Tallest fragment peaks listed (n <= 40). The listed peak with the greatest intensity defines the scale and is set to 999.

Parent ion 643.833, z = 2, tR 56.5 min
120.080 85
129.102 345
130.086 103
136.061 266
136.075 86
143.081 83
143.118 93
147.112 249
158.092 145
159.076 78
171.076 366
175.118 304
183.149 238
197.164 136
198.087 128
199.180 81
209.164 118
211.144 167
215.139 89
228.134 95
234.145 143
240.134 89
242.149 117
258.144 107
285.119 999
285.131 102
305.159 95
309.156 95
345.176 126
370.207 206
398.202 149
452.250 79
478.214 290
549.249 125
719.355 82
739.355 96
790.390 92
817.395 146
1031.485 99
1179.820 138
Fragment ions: 147.112: y1 +K, 171.076: b2 +(+26.02)-SG, 285.119: b3 +N, 398.202: b4 +I, 129.102: y1-H2O, 130.086: y1-NH3, 345.176: y3-H2O, 143.081: a2, 370.207: a4
Peptide candidates:
* (+26.02)-SGNIPAGTTVDTK, 40%
* another sequence or form, 60%
Precursor neutral mass: 1285.651 Da

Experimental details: Organism(s): Homo sapiens. Conditions of this sample: strain: OCI-AML5; material: cells. Cleavage enzyme: trypsin. Which instrument and fragmentation? Q Exactive HF and HCD.